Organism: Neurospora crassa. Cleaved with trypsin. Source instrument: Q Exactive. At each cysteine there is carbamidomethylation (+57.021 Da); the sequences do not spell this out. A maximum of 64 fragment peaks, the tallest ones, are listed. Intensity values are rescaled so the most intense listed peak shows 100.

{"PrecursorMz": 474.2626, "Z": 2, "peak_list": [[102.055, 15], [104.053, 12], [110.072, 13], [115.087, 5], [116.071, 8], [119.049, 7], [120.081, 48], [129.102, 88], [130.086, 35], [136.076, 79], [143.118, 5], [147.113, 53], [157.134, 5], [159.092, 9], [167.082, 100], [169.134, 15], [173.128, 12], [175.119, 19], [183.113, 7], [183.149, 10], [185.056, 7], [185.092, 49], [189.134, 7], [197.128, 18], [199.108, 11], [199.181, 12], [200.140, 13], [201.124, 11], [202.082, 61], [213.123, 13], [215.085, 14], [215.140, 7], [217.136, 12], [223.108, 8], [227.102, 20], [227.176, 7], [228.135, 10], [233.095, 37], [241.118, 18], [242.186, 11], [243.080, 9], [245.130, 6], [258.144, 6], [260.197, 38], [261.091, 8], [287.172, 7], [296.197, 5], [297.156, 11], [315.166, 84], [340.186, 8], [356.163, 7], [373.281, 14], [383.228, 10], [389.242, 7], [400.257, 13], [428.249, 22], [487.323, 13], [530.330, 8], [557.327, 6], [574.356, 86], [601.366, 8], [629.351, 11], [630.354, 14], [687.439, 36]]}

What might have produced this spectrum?
EMISNLLK
Conf.: firm

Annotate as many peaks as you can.
129.102  y1-H2O
574.356  y5
315.166  int ISN
147.113  y1
260.197  y2
233.095  a2
687.439  y6
130.086  y1-NH3
428.249  int ISNL
102.055  a1
373.281  y3
487.323  y4
104.053  M immonium
242.186  y2-H2O
297.156  int ISN-H2O
243.080  b2-H2O
261.091  b2
356.163  b3-H2O
557.327  y5-NH3

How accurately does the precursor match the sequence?
Calculated m/z 474.2652 implies an error of -5.4 ppm.